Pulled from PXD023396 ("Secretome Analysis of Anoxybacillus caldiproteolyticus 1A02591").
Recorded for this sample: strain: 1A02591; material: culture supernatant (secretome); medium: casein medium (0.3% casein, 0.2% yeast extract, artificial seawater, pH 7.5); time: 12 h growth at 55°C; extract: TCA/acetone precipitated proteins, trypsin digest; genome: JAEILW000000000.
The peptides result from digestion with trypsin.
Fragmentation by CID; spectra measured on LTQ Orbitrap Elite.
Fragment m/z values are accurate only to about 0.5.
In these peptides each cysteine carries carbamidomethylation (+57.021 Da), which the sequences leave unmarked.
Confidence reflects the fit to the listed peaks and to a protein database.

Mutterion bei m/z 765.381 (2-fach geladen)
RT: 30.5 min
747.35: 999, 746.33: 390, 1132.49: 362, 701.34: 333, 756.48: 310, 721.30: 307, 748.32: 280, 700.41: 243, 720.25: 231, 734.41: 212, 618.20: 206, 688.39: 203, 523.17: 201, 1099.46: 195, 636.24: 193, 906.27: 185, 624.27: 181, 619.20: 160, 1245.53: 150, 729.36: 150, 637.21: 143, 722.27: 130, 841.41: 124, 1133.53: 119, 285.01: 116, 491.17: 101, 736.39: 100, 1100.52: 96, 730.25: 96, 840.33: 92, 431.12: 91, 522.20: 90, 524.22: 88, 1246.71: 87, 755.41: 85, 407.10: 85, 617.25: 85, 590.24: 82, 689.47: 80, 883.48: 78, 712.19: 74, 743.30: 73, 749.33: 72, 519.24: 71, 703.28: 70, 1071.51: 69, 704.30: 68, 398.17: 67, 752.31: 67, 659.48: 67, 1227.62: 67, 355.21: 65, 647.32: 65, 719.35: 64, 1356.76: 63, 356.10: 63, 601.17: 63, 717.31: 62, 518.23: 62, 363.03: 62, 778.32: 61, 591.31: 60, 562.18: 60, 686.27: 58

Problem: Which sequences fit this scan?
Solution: AGRLPEQMSEQQR, 99%

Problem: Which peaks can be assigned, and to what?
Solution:
| m/z | ion |
|---|---|
| 285.01 | b3 |
| 398.17 | b4 |
| 431.12 | y3 |
| 518.23 | y8²⁺ |
| 624.27 | b6 |
| 647.32 | y5 |
| 701.34 | y11²⁺ |
| 734.41 | b7-H2O |
| 752.31 | b7 |
| 756.48 | precursor-H2O²⁺ |
| 778.32 | y6 |
| 883.48 | b8 |
| 906.27 | y7 |
| 1071.51 | a10 |
| 1099.46 | b10 |
| 1100.52 | b10 isotope |
| 1132.49 | y9 |
| 1133.53 | y9 isotope |
| 1245.53 | y10 |
| 1246.71 | y10 isotope |

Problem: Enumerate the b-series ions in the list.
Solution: b3, b4, b6, b7, b8 and b10.

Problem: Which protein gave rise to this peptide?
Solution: Glutamate--tRNA ligase (gltX, A0A7V9Z9Y7), residues 349 to 361.